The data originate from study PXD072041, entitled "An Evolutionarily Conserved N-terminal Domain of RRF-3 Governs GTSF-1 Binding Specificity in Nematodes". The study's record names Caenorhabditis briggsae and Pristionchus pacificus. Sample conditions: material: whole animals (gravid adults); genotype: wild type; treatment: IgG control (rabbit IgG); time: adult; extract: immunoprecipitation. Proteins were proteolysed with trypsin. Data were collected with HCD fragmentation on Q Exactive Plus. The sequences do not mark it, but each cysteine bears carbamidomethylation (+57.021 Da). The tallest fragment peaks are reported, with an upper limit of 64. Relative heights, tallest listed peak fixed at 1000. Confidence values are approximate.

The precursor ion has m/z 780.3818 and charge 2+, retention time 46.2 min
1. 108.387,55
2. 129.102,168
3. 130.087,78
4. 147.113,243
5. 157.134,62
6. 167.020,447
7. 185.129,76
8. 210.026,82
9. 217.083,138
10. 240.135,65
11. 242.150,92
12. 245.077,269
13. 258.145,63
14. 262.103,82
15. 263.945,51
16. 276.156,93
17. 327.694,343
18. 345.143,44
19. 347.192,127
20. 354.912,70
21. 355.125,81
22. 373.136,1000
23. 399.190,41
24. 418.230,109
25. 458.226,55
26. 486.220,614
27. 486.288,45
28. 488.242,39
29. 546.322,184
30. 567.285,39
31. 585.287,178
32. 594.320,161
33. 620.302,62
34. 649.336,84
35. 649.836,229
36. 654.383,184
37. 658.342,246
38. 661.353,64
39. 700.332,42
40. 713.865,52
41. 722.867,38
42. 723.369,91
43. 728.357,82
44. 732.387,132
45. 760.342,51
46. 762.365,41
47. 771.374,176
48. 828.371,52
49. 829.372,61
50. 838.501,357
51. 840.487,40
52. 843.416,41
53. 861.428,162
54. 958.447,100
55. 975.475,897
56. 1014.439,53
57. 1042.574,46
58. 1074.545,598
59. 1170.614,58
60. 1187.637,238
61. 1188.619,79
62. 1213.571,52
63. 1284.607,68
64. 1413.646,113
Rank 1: DEQLVNEADKAAEK
P(correct): 99%
Next best: n/a
Mods: none | Molecular formula: C64H106N18O27 | Calculated mass: 1558.7475 Da | Precursor error: +1.0 ppm | Intensity explained: 73% | Bonds covered: 13 of 13 | Precursor neutral mass: 1558.749 Da
Annotated peaks: 129.10 is y1-H2O, 130.09 is y1-NH3, 147.11 is y1, 217.08 is a2, 242.15 is QL internal, 245.08 is b2, 258.15 is y2-H2O, 276.16 is y2, 345.14 is a3, 347.19 is y3, 355.13 is b3-H2O, 373.14 is b3, 418.23 is y4, 458.23 is a4, 486.22 is b4, 488.24 is y9++, 546.32 is y5, 585.29 is b5, 594.32 is y11++, 649.34 is y12-H2O++, 649.84 is y12-NH3++, 658.34 is y12++, 661.35 is y6, 713.87 is y13-H2O++, 722.87 is y13++, 732.39 is y7, 771.37 is parent-H2O++, 828.37 is b7, 843.42 is y8-H2O, 861.43 is y8, 958.45 is y9-NH3, 975.48 is y9, 1014.44 is b9, 1074.55 is y10, 1187.64 is y11, 1213.57 is b11, 1284.61 is b12, 1413.65 is b13